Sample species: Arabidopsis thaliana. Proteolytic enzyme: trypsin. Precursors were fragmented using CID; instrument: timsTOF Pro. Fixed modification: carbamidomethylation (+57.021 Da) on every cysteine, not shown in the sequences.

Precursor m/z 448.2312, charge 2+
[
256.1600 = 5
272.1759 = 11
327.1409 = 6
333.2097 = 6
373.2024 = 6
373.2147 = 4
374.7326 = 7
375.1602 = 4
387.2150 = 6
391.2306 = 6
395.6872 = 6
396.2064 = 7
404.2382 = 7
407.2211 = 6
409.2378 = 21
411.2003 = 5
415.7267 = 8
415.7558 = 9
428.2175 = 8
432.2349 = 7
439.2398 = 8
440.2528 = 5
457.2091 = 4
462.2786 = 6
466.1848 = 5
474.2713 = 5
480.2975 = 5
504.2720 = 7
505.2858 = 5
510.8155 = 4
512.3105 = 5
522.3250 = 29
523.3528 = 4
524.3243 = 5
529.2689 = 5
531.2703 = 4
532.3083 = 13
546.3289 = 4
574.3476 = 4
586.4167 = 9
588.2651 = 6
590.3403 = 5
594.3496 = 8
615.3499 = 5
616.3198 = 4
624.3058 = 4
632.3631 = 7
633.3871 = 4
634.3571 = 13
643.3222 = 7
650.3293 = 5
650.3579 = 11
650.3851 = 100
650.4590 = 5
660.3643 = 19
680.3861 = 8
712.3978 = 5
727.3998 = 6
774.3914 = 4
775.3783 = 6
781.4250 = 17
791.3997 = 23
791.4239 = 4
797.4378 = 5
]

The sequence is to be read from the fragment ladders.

Precursor at m/z 448.2312 and 2+, hence neutral mass 894.448 Da.

With water plus a proton (19.018) as the starting point, the y ladder from the C-terminus reads:
y2 272.1759: +253.1581 = a gap that may be P + R (this step gives no order)
y3 409.2378: +137.0619 = H
y4 522.3250: +113.0872 = L/I
y5 650.3851: +128.0601 = Q
y6 781.4250: +131.0399 = M
Interval from the last y ion to the full peptide (MH+): 114.03 = N

Sequence with mass gaps: NMQLH<253.1581>. Mass does not tell L from I, so L stands for either.

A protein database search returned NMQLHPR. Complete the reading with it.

PR accounts for the 253.1581 gap (calc. 253.154).
Its calculated mass is 894.449 Da, and the precursor gives 894.448.

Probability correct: 99%
Assignments: y(2) (272.1759) | y(3) (409.2378) | precursor-H2O^2 (439.2398) | y(4) (522.3250) | b(5) (624.3058) | y(5) (650.3851) | y(6) (781.4250)